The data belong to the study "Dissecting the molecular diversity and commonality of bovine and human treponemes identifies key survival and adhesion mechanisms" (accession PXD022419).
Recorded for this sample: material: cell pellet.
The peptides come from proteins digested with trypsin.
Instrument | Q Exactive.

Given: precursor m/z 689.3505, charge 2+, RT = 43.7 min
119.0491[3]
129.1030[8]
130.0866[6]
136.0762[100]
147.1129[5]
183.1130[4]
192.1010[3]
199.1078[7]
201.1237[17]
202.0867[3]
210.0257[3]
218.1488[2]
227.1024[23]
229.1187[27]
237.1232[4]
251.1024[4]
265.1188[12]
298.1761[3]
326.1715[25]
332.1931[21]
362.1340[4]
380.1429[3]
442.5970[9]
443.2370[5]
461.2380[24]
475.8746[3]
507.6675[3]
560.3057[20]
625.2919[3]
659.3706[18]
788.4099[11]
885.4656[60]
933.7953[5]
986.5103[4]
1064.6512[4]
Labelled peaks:
m/z 129.1030: y1-H2O
m/z 130.0866: y1-NH3
m/z 136.0762: immonium Y
m/z 147.1129: y1
m/z 199.1078: internal TP
m/z 201.1237: a2
m/z 218.1488: y2
m/z 227.1024: internal PE
m/z 229.1187: b2
m/z 237.1232: internal YT-CO
m/z 265.1188: internal YT
m/z 326.1715: internal PEV
m/z 332.1931: y4
m/z 362.1340: internal DYT-H2O
m/z 380.1429: internal DYT
m/z 443.2370: y9++
m/z 461.2380: y5
m/z 560.3057: y6
m/z 659.3706: y7
m/z 788.4099: y8
m/z 885.4656: y9
m/z 986.5103: y10
Top hit: LDYTPEVVEGGAK
Probability: 0.99
Formula: C61H96N14O22 | Precursor error: +3.0 ppm | Bonds covered: 10 of 12 | Measured neutral mass: 1376.686 Da | Order taken from the database: L1-D2